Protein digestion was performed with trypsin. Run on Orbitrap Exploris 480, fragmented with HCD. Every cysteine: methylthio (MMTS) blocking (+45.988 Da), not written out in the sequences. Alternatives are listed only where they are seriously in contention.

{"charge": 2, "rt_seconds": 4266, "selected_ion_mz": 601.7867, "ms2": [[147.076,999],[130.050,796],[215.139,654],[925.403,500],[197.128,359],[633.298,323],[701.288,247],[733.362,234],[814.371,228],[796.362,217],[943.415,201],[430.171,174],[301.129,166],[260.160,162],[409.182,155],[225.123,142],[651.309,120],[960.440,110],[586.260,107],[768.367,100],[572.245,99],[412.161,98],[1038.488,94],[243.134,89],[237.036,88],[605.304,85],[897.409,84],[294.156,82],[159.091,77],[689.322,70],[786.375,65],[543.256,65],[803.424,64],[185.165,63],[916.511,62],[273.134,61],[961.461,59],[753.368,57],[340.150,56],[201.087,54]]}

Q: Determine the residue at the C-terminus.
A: Glutamine, written Q.

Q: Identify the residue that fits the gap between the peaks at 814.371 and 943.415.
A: Observed 129.044, residue mass 129.043, matched to glutamate (E).

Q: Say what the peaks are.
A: 130.050 = y1-NH3 | 147.076 = y1 | 215.139 = a2 | 225.123 = b2-H2O | 243.134 = b2 | 260.160 = y2 | 273.134 = int HY-CO | 294.156 = int GVH | 301.129 = int HY | 340.150 = b3-H2O | 409.182 = int DGVH | 412.161 = int HYE-H2O | 430.171 = int HYE | 543.256 = int HYEL | 633.298 = b6-H2O | 651.309 = b6 | 689.322 = y5 | 786.375 = a7 | 796.362 = b7-H2O | 814.371 = b7 | 925.403 = b8-H2O | 943.415 = b8 | 960.440 = y8 | 1038.488 = b9-H2O

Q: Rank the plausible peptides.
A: ELDGVHYELQ (99%)

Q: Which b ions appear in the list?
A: b2, b6, b7 and b8.

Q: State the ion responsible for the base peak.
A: m/z 147.076 represents y1, namely the last residue (Q), charge 1+.

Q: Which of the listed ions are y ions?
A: y1, y2, y5 and y8.

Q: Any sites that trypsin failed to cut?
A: Zero.